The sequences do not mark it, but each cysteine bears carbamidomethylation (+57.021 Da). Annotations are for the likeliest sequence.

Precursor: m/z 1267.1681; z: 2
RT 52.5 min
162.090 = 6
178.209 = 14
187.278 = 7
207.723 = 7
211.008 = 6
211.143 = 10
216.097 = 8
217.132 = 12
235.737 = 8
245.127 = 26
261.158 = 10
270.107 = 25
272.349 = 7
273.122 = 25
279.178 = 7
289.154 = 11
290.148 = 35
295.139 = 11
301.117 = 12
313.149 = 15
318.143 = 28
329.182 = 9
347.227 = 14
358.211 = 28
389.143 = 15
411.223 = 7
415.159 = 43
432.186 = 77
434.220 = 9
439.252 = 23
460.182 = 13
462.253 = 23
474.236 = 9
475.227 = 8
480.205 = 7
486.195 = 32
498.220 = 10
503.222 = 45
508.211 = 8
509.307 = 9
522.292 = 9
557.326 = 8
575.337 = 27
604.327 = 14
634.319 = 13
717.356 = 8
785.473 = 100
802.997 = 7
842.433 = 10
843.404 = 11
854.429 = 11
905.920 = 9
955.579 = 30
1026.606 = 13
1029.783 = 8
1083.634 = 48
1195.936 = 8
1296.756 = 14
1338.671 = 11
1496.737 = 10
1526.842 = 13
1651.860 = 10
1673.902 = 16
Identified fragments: y3 at 347.227, y4 at 462.253, y5 at 575.337, y7 at 785.473, y9 at 955.579, y10 at 1026.606, y11 at 1083.634, y13 at 1296.756, y15 at 1526.842, y16 at 1673.902, b2 at 318.143, b3 at 432.186, b4 at 503.222, y5-H2O at 557.326, b2-NH3 at 301.117, b3-NH3 at 415.159, b4-NH3 at 486.195, b7-NH3 at 843.404, a2 at 290.148, a4 at 475.227, int. LP at 211.143, int. TN at 216.097, int. PF-CO at 217.132, int. PF at 245.127, int. FL at 261.158, int. PFL at 358.211, int. PIID at 439.252, int. PFLFE at 634.319
What it could be: {"[+26.0157]-QYNAPFLFETNVGAGLPIIDTVK": "very likely, 85%"}
Mods: an acetaldehyde adduct on the N-terminus
Mass error: -1.9 ppm
Intensity explained: 67%
Backbone bonds with an ion: 13 of 22
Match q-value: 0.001
Source protein: Aspartate kinase (Fjoh_2575, A5FGQ9)
Species: Flavobacterium johnsoniae
Neutral mass: 2532.322 Da
Order not shown by the fragments: Q1-Y2, P5-L7, E9-T10, N11-V12, G15-L16, P17-I18, T21-K23

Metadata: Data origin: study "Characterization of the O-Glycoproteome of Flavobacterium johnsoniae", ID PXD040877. Source species: Flavobacterium johnsoniae UW101. Sample conditions: strain: UW101; material: soluble fraction; extract: SDS-PAGE gel bands, trypsin digest. Proteins were subjected to digestion with trypsin. Spectrometer: Orbitrap Fusion Lumos.